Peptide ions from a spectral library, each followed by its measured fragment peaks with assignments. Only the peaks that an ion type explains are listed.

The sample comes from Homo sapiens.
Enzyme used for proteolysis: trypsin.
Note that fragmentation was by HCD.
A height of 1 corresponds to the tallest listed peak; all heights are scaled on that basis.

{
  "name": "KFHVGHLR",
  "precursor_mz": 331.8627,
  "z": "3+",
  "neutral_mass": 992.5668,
  "mz_values": [110.072,120.081,175.119,195.086,209.139,237.134,257.139,285.135,288.202,413.231,425.262,482.283,564.321,581.353],
  "intensity_values": [0.934,0.114,0.610,0.070,0.263,0.080,0.131,1.000,0.303,0.100,0.343,0.924,0.080,0.848],
  "label": ["imm H","imm F","y1","internal-GH","internal-HV-CO","internal-HV","internal-FH-CO","internal-FH","y2","b3","y3","y4","y5-NH3","y5"]
}
Confidence: 99%

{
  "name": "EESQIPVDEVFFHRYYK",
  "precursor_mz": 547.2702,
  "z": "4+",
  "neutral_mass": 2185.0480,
  "mz_values": [101.071,102.055,120.081,129.103,130.086,136.076,147.113,241.082,259.092,344.144,456.172,533.936,580.301,629.334,702.343,751.869,766.398,800.396,800.901,913.461,1060.529],
  "intensity_values": [0.181,0.258,1.000,0.172,0.141,0.237,0.642,0.425,0.180,0.463,0.216,0.456,0.202,0.138,0.901,0.458,0.466,0.468,0.776,0.200,0.561],
  "label": ["imm Q","a1","imm F","y1-H2O","y1-NH3","imm Y","y1","b2-H2O","b2","internal-VDE","b4-H2O","y12³⁺","y8²⁺","y4","y10²⁺","y11²⁺","y5","y12²⁺","y12²⁺ 13C","y6","y7"]
}
Confidence: 99%

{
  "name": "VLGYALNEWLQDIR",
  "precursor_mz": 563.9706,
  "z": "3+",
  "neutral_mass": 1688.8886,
  "mz_values": [101.072,102.056,136.076,158.093,159.092,175.119,185.165,193.098,201.124,213.160,221.092,226.082,228.134,229.118,242.150,244.093,270.181,271.176,288.203,292.130,334.177,357.178,403.231,405.213,476.286,504.283,514.258,531.289,617.364,644.373,830.453,860.450,959.496,1056.510,1073.537,1186.621],
  "intensity_values": [0.056,0.170,0.269,0.054,0.786,0.287,0.445,0.119,0.090,0.220,0.188,0.047,0.045,0.037,0.045,0.113,0.069,0.045,1.000,0.266,0.051,0.070,0.199,0.135,0.054,0.082,0.076,0.607,0.045,0.756,0.351,0.076,0.122,0.046,0.142,0.050],
  "label": ["imm Q","imm E","imm Y","y1-NH3","imm W","y1","a2","internal-GY-CO","internal-DI-CO","b2","internal-GY","internal-NE-H2O","internal-LN","internal-DI","internal-LQ","internal-NE","b3","y2-NH3","y2","internal-GYA","internal-LGY","internal-LNE","y3","internal-LGYA","a5","b5","y4-NH3","y4","b6","y5","y6","b8","y7","y8-NH3","y8","y9"]
}
Confidence: 99%